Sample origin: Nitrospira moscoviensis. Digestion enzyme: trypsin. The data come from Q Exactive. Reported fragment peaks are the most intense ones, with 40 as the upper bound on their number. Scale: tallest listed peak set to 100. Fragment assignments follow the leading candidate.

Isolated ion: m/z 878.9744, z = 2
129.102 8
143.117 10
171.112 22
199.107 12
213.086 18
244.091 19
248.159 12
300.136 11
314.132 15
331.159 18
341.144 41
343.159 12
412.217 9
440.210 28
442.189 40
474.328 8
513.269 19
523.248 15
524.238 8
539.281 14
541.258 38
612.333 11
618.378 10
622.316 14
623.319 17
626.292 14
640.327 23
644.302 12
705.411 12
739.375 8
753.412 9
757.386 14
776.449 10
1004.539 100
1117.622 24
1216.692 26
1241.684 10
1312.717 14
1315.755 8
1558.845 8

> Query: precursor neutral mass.
1755.934 Da [(m/z − 1.00728) × 2].

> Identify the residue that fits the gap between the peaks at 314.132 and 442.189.
Spacing 128.057 -> glutamine (Q), residue mass 128.059.

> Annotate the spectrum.
- 129.10: y1-H2O
- 171.11: a2
- 199.11: b2
- 213.09: internal PD
- 244.09: internal DQ
- 248.16: y2
- 300.14: internal PMA
- 314.13: b3
- 341.14: internal PDQ
- 343.16: internal DQV
- 440.21: internal PDQV
- 442.19: b4
- 474.33: y4
- 523.25: b5-H2O
- 524.24: b5-NH3
- 539.28: internal PDQVV
- 541.26: b5
- 612.33: a6
- 618.38: y6
- 622.32: b6-H2O
- 640.33: b6
- 705.41: y7
- 753.41: b7
- 776.45: y8
- 1004.54: y10
- 1117.62: y11
- 1216.69: y12
- 1315.76: y13
- 1558.85: y15

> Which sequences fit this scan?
{"TPDQVVIPMASGSLLTK": 0.99}